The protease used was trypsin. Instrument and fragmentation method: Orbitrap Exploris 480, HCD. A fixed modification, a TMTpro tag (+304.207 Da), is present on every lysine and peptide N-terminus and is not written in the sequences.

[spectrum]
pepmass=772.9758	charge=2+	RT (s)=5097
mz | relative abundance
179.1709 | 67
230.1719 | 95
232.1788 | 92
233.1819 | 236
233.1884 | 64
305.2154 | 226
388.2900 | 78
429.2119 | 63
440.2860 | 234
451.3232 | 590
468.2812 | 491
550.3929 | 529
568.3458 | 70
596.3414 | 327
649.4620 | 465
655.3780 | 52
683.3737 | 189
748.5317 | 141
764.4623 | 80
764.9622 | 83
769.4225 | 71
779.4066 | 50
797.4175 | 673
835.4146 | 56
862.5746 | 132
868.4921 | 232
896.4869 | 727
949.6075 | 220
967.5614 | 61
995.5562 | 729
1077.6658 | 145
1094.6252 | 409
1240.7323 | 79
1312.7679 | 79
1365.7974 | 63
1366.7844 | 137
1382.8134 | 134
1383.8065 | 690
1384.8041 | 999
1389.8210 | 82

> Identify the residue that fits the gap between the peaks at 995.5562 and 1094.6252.
The gap equals 99.0690 and corresponds to valine (V), which has a residue mass of 99.0684.

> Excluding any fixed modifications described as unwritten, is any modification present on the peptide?
No modification to report.

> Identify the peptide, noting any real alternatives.
YQSNVVVK [99%]

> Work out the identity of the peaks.
451.3232: y1; 550.3929: y2; 649.4620: y3; 748.5317: y4; 862.5746: y5; 949.6075: y6; 1077.6658: y7; 468.2812: b1; 596.3414: b2; 683.3737: b3; 797.4175: b4; 896.4869: b5; 995.5562: b6; 1094.6252: b7; 779.4066: b4-H2O; 440.2860: a1; 568.3458: a2; 655.3780: a3; 769.4225: a4; 868.4921: a5; 967.5614: a6; 764.4623: precursor-NH3²⁺; 429.2119: QSNV internal; 305.2154: whole tag; 764.9622: precursor-NH3²⁺+i

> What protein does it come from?
Noelin-2 (Olfm2, Q8BM13), residues 277 to 284.

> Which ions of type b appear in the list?
b1, b2, b3, b4, b5, b6 and b7.

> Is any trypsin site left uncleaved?
No missed sites.

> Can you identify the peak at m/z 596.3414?
m/z 596.3414 is assigned as b2, that is, the first 2 residues (YQ), charge 1+.